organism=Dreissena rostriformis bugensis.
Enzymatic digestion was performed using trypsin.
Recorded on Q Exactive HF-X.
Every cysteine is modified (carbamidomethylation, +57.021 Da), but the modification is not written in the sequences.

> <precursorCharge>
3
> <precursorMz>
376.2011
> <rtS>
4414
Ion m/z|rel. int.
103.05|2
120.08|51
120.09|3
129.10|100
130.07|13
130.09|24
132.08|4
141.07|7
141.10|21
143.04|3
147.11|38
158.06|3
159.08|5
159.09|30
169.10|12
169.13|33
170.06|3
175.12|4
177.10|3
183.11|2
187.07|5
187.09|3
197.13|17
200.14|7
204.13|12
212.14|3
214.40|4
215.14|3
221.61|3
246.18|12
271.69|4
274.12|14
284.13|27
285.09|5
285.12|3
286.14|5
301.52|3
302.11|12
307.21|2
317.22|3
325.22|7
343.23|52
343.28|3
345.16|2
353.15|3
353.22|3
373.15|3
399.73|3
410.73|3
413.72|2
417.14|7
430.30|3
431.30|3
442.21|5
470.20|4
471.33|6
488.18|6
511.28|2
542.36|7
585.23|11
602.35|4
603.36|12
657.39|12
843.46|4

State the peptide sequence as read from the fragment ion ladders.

Precursor m/z = 376.2011, charge = 3+, neutral mass = 1125.581 Da.

Reading from the C-terminal end, the y series starts at water plus a proton (19.018):
y1 147.11: +128.09 = K
y2 246.18: +99.07 = V
y3 343.23: +97.05 = P
y4 471.33: +128.10 = K
y5 542.36: +71.03 = A
y6 657.39: +115.03 = D
y7 843.46: +186.07 = W
Subtract the last y ion from the whole peptide (MH+): 283.13 = perhaps P + W (order unknown)

In the b series, reading runs from the N-terminus and begins at a proton (1.007):
b2 169.10: +168.09 = perhaps A + P (order unknown)
b3 284.13: +115.03 = D
b4 470.20: +186.07 = W
b5 585.23: +115.03 = D

From these steps alone: <gap 168.09>DWDAKPVK.

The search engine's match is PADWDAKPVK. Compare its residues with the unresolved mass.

168.09: PA, 168.090 by calculation
Calculated mass 1125.582 Da; observed 1125.581 Da.

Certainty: confident, 99%
Identified fragments: 129.10 y(1)-H2O; 343.23 y(3); 147.11 y(1); 159.09 Imm-W; 284.13 b(3); 130.09 y(1)-NH3; 141.10 a(2); 657.39 y(6); 169.10 b(2); 246.18 y(2); 585.23 b(5); 417.14 DWD internal; 325.22 y(3)-H2O; 542.36 y(5); 488.18 ADWD internal; 471.33 y(4); 442.21 a(4); 843.46 y(7); 271.69 y(5)(2+); 470.20 b(4); 373.15 ADW internal; 413.72 y(7)-NH3(2+)